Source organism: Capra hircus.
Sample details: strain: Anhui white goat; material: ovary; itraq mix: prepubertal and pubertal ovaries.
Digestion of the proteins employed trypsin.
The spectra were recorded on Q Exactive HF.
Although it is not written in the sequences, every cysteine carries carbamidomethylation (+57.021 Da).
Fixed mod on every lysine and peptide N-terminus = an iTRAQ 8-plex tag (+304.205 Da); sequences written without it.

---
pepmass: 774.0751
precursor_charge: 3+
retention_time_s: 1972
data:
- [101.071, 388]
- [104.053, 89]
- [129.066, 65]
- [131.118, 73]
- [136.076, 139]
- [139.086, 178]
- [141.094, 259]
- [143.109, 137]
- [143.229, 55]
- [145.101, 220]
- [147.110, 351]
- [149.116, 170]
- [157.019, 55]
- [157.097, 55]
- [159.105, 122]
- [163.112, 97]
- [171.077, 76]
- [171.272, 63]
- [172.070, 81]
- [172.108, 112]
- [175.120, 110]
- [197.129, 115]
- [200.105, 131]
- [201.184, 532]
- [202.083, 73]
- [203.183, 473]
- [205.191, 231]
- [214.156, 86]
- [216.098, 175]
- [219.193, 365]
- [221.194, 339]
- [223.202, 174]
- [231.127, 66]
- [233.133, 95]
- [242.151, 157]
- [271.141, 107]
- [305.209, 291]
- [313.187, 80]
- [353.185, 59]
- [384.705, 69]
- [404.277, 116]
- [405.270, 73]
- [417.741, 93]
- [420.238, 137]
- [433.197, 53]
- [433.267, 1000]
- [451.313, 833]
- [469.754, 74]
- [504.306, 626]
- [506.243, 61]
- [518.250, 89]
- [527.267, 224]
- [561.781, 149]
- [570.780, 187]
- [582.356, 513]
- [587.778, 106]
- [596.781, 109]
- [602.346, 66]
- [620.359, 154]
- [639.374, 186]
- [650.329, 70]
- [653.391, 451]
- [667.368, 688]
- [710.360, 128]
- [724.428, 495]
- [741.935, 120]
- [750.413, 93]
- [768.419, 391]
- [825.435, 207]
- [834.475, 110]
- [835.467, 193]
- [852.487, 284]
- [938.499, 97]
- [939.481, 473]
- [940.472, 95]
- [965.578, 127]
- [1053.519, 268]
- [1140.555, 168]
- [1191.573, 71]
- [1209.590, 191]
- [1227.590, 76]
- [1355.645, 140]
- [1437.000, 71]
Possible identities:
* QAYTGNNSSQIQAAMK | very high
Chemical formula: C84[13C]14H162N28[15N]2O32S; Precursor error: -2.9 ppm; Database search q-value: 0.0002; Protein: Mitochondrial import receptor subunit TOM70 (TOMM70, A0A452F632); Location: 449-464; Species: Capra hircus; Order taken from the database: none
Fragment annotation: 101.07 -> immonium Q, 104.05 -> immonium M, 136.08 -> immonium Y, 172.07 -> internal GN, 202.08 -> internal NS, 214.16 -> internal QI-28, 216.10 -> internal SQ, 242.15 -> internal QI, 271.14 -> internal QAA, 305.21 -> cleaved tag, 313.19 -> internal IQA, 405.27 -> a1, 433.27 -> b1, 451.31 -> y1, 504.31 -> b2, 582.36 -> y2, 639.37 -> a3, 653.39 -> y3, 667.37 -> b3, 724.43 -> y4, 750.41 -> b4-18, 768.42 -> b4, 825.44 -> b5, 835.47 -> y5-17, 852.49 -> y5, 939.48 -> b6, 965.58 -> y6, 1053.52 -> b7, 1140.56 -> b8, 1227.59 -> b9, 1355.65 -> b10